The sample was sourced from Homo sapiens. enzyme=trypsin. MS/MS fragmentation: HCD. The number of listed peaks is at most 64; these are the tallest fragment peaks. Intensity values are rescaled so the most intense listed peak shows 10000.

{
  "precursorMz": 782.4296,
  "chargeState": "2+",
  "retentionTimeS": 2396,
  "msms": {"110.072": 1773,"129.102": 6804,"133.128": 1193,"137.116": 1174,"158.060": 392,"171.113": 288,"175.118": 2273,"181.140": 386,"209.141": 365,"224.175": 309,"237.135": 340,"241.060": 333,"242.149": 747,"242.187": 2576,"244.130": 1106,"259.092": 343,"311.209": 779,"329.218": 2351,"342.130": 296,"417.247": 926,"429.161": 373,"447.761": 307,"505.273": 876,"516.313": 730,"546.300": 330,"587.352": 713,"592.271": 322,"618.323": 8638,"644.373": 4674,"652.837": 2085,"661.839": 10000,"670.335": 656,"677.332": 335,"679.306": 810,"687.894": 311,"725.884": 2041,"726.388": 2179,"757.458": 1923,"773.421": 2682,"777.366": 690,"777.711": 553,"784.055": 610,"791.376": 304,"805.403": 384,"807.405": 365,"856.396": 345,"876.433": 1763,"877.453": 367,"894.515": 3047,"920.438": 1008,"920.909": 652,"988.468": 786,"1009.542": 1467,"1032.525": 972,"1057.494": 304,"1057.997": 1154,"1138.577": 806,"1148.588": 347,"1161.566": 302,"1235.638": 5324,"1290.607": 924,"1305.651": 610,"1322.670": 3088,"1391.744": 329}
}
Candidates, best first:
#1 IKSPEDHIGAVLER | very strong
PTMs: none | Monoisotopic mass: 1562.8417 Da | Error: +1.9 ppm | Intensity explained: 71% | Bonds covered: 12 of 13 | Organism: Homo sapiens
Peak labels: imm H 110.072, IG internal 171.113, y1 175.118, b2-H2O 224.175, IGA internal 242.149, b2 242.187, b3-H2O 311.209, b3 329.218, PED internal 342.130, y3 417.247, SPED internal 429.161, y8^2 447.761, y9^2 505.273, y4 516.313, y5 587.352, PEDHI internal 592.271, y11^2 618.323, y6 644.373, y12-H2O^2 652.837, y12^2 661.839, b6 670.335, y13^2 725.884, y13^2+i 726.388, y7 757.458, parent-H2O^2 773.421, b7 807.405, y8 894.515, y9 1009.542, y10 1138.577, y11 1235.638, y12-NH3 1305.651, y12 1322.670